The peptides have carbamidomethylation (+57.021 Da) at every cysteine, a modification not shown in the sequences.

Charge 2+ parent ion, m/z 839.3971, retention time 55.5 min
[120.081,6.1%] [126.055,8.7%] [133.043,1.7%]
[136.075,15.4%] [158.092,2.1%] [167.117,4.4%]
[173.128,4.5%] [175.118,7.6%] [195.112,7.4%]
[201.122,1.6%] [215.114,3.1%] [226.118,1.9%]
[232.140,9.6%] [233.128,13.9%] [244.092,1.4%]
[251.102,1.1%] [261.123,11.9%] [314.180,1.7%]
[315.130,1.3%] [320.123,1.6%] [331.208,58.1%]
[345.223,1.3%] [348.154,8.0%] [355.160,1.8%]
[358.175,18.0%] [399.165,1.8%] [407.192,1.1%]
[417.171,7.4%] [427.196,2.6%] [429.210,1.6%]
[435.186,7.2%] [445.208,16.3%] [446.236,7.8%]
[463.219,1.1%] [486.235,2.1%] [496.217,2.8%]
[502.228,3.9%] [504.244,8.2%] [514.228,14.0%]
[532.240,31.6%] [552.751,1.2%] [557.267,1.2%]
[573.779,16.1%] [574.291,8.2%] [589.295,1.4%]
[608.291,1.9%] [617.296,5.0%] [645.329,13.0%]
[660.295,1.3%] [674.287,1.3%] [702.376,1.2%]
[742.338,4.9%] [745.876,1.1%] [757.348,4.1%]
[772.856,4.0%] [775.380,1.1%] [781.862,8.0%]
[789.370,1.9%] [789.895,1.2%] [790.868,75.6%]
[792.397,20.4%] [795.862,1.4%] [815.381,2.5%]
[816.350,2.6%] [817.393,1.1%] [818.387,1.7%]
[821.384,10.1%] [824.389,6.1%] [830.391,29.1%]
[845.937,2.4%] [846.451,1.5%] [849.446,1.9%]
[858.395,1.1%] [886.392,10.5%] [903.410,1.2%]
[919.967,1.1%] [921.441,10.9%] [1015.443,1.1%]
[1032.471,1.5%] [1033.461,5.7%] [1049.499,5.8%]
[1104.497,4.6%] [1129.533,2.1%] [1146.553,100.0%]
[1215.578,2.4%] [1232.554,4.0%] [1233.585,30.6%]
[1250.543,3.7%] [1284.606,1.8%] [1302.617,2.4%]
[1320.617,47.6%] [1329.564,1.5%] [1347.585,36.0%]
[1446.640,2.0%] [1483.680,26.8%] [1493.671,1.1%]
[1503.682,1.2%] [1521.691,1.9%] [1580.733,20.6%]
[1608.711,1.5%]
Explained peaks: y1+ (175.118) | y2+ (232.140) | y3+ (331.208) | y4+ (446.236) | y5+ (574.291) | y6+ (645.329) | y7+ (792.397) | y8+ (921.441) | y9+ (1049.499) | y10+ (1146.553) | y10++ (573.779) | y11+ (1233.585) | y11++ (617.296) | y12+ (1320.617) | y13+ (1483.680) | y13++ (742.338) | y14+ (1580.733) | y14++ (790.868) | b2+ (195.112) | b3+ (358.175) | b4+ (445.208) | b5+ (532.240) | b7+ (757.348) | b8+ (886.392) | b9+ (1033.461) | b10+ (1104.497) | b11+ (1232.554) | b12+ (1347.585) | b13+ (1446.640) | b14+ (1503.682) | y1-NH3+ (158.092) | y2-NH3+ (215.114) | y3-NH3+ (314.180) | y4-NH3+ (429.210) | y5-NH3+ (557.267) | y9-NH3+ (1032.471) | y10-NH3+ (1129.533) | y11-H2O+ (1215.578) | y11-H2O++ (608.291) | y14-H2O++ (781.862) | b4-H2O+ (427.196) | b5-H2O+ (514.228) | b9-H2O+ (1015.443) | b12-H2O+ (1329.564) | a2+ (167.117) | a5+ (504.244) | a8+ (858.395) | prec-H2O++ (830.391) | int PQ (226.118) | int PY-CO (233.128) | int QD (244.092) | int YS (251.102) | int PY (261.123) | int AQD (315.130) | int PYS (348.154) | int PQE (355.160) | int PYSS (435.186) | int PQEF (502.228) | int PYSSPQ (660.295) | Imm-F (120.081) | Imm-Y (136.075)
Suggested sequence: PPYSSPQEFAQDVGR [99%]
Formula: C74H108N20O25; Share of listed intensity explained: 89%; Bond coverage: 14 of 14; From protein: Transcription intermediary factor 1-beta (TRIM28, Q13263); Protein positions: 753-767; Taxon: Homo sapiens; Residues the ladder does not order: none

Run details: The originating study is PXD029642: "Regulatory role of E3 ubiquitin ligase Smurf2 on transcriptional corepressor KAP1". Sample species: Homo sapiens. Sample conditions: strain: HEK293T; material: cells; genotype: FLAG-KAP1 overexpression. Enzyme: trypsin. Fragmentation was carried out by HCD, with Q Exactive as the instrument.